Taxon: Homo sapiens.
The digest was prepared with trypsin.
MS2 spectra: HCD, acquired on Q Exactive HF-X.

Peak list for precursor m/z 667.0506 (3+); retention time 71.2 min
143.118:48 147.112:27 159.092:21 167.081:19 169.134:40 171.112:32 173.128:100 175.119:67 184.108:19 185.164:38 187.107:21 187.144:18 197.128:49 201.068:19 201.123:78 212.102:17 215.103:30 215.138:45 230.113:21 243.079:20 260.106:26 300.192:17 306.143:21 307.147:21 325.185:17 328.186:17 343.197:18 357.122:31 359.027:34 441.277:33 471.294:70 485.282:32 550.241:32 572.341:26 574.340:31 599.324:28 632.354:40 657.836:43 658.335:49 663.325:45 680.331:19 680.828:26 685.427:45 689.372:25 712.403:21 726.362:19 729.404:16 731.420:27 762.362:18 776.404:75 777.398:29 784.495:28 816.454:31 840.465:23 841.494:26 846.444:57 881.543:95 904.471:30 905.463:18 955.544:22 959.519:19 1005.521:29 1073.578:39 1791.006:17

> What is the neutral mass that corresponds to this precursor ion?
1998.130 Da, calculated as (m/z − 1.00728) × 3.

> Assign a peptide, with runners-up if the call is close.
GIQKFPGINYPVLTPNLK
Est. probability: 99%

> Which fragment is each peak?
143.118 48 a2
147.112 27 y1
159.092 21 unassigned
167.081 19 unassigned
169.134 40 unassigned
171.112 32 b2
173.128 100 unassigned
175.119 67 unassigned
184.108 19 unassigned
185.164 38 unassigned
187.107 21 unassigned
187.144 18 unassigned
197.128 49 unassigned
201.068 19 unassigned
201.123 78 unassigned
212.102 17 unassigned
215.103 30 unassigned
215.138 45 unassigned
230.113 21 unassigned
243.079 20 unassigned
260.106 26 unassigned
300.192 17 unassigned
306.143 21 unassigned
307.147 21 unassigned
325.185 17 int. PNL
328.186 17 unassigned
343.197 18 unassigned
357.122 31 unassigned
359.027 34 unassigned
441.277 33 y8++
471.294 70 y4
485.282 32 unassigned
550.241 32 unassigned
572.341 26 y5
574.340 31 b5
599.324 28 b11-H2O++
632.354 40 unassigned
657.836 43 unassigned
658.335 49 unassigned
663.325 45 unassigned
680.331 19 unassigned
680.828 26 unassigned
685.427 45 y6
689.372 25 unassigned
712.403 21 unassigned
726.362 19 unassigned
729.404 16 unassigned
731.420 27 unassigned
762.362 18 unassigned
776.404 75 unassigned
777.398 29 unassigned
784.495 28 y7
816.454 31 unassigned
840.465 23 unassigned
841.494 26 b8
846.444 57 unassigned
881.543 95 y8
904.471 30 unassigned
905.463 18 unassigned
955.544 22 b9
959.519 19 unassigned
1005.521 29 unassigned
1073.578 39 unassigned
1791.006 17 unassigned